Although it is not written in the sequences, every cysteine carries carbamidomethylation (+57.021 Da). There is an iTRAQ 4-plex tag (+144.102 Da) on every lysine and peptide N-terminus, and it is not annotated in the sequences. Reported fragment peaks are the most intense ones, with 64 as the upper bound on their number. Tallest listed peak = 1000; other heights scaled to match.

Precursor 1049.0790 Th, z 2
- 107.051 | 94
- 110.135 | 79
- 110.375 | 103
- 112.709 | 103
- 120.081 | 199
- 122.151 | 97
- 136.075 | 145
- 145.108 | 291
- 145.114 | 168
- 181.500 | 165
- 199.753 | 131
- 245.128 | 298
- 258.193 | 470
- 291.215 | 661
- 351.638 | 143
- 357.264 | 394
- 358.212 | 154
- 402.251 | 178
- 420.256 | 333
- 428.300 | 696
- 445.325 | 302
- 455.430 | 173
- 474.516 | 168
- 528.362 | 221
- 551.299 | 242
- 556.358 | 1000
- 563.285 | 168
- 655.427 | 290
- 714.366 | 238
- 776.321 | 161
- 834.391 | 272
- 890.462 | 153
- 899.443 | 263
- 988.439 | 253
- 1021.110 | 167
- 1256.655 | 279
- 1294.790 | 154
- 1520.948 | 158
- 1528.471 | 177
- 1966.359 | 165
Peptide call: IVAQVWPFLGQYMEK
Confidence: very strong, 99%
Could also be: n/a
Error: +3.0 ppm | Taxon: Mus musculus | Observed mass: 2096.143 Da
Fragment ions: 556.358 b4; 428.300 b3; 291.215 y1; 258.193 b1; 357.264 b2; 420.256 y2; 245.128 internal PF; 145.108 cleaved tag; 655.427 b5; 1256.655 y9; 899.443 y6; 551.299 y3; 714.366 y4; 528.362 a4; 120.081 imm(F); 402.251 y2-H2O; 358.212 internal PFL; 136.075 imm(Y)

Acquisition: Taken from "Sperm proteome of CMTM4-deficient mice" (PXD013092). The biological source of the sample is Mus musculus. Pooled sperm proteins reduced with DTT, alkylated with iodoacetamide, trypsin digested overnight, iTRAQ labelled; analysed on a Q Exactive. Recorded for this sample: material: sperm; itraq mix: Cmtm4 knockout and wild type. The protease here was trypsin. Instrument used: Q Exactive.